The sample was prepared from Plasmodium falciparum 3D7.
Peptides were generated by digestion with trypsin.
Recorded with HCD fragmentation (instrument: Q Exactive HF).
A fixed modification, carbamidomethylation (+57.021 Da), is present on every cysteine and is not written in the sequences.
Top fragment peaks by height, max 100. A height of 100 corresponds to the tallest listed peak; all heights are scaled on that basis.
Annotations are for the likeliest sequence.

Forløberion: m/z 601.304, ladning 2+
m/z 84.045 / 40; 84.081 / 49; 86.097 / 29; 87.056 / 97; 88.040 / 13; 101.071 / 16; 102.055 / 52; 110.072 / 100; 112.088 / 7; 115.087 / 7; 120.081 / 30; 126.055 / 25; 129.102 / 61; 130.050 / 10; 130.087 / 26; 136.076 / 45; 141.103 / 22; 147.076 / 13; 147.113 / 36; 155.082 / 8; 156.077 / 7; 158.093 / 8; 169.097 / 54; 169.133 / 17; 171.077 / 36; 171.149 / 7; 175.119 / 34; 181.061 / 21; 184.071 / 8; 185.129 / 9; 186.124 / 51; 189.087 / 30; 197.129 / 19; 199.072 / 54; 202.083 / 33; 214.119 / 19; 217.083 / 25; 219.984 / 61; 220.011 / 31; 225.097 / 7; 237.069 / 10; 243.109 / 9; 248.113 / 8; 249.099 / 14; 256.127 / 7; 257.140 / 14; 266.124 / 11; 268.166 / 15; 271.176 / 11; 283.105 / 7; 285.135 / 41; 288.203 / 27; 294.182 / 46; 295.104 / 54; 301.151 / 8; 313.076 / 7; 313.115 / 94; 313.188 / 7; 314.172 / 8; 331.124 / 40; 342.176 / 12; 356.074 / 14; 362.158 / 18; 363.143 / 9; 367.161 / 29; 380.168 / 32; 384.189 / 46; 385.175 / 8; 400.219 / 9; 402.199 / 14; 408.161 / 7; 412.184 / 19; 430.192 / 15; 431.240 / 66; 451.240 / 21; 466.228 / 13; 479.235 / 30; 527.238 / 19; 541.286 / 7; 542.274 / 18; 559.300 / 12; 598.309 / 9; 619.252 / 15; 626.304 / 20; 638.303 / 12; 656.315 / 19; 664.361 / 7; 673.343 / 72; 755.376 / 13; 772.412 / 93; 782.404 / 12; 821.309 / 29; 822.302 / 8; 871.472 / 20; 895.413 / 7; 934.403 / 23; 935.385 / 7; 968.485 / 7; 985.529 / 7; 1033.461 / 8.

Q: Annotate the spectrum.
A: 147.113 y_1 +K, 294.182 y_2 +F, 431.240 y_3 +H, 559.300 y_4 +Q, 673.343 y_5 +N, 772.412 y_6 +V, 871.472 y_7 +V, 985.529 y_8 +N, 217.083 b_2 +ES, 331.124 b_3 +N, 430.192 b_4 +V, 129.102 y_1-H2O, 130.087 y_1-NH3, 541.286 y_4-H2O, 542.274 y_4-NH3, 656.315 y_5-NH3, 755.376 y_6-NH3, 968.485 y_8-NH3, 199.072 b_2-H2O, 313.115 b_3-H2O, 412.184 b_4-H2O, 102.055 a_1, 189.087 a_2, 402.199 a_4, 301.151 internal SNV, 313.188 internal NVV, 342.176 internal VNQ, 380.168 internal NQH, 400.219 internal SNVV, 479.235 internal VNQH, 527.238 internal NQHF, 84.045 immonium E-H2O, 84.081 immonium K-NH3, 87.056 immonium N, 101.071 immonium Q, 110.072 immonium H, 120.081 immonium F

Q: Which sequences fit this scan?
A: ESNVVNQHFK
Chance of being right: 0.99

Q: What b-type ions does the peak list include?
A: b2, b3 and b4.